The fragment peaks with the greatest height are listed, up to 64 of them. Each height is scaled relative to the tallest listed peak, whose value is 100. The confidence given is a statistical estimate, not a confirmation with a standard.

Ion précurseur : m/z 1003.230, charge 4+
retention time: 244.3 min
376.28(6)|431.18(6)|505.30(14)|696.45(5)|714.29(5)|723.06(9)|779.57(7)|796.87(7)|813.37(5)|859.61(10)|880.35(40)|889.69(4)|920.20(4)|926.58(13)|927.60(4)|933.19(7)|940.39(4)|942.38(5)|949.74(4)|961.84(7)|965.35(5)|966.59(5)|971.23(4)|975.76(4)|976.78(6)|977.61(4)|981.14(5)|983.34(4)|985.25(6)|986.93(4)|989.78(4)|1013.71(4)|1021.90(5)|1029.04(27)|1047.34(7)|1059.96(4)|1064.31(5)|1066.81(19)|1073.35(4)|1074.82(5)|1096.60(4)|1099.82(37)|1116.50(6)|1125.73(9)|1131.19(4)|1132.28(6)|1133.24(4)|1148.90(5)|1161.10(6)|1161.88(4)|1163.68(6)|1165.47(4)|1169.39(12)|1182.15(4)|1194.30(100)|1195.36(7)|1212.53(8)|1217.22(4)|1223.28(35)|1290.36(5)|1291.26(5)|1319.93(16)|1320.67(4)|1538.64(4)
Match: (+42.01)-STLSPSVVISDDEPGYDLDLFC(+57.02)IPNHYAEDLEK(+229.16)
Chance of being right: 99%
Elemental formula: C175[13C]4H270N39[15N]O62S | Calculated monoisotopic mass: 4008.9030 Da | Explained intensity: 62% | Bond coverage: 13 of 32 | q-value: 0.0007 | Precursor neutral mass: 4008.891 Da
Ion assignments: 376.28 -> y1, 431.18 -> b4, 505.30 -> y2, 696.45 -> b7-H2O, 714.29 -> b7, 723.06 -> y10++, 813.37 -> b8, 859.61 -> y12++, 880.35 -> y20+++, 926.58 -> b9, 927.60 -> b9 isotope, 1013.71 -> b10, 1029.04 -> y24+++, 1066.81 -> y25+++, 1096.60 -> y7, 1099.82 -> y26+++, 1161.10 -> y17++, 1194.30 -> y29+++, 1223.28 -> y30+++, 1319.93 -> y20++

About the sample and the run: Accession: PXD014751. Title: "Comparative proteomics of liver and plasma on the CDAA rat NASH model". Organism(s): Rattus norvegicus. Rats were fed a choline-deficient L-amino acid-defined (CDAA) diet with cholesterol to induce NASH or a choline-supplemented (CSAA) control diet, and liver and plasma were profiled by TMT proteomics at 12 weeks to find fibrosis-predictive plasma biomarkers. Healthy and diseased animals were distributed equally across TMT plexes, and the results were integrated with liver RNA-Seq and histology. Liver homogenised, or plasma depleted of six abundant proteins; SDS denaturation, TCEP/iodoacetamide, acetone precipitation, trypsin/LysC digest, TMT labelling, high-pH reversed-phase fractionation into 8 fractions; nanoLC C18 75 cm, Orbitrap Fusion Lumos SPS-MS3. Sample conditions: strain: Han Wistar (RjHan:WI); time: 12 weeks on diet; diet: CDAA and CSAA animals mixed in one TMT plex. The digesting enzyme was trypsin. The instrument was Orbitrap Fusion Lumos, and the fragmentation method was CID. Fragment m/z values are accurate only to about 0.5.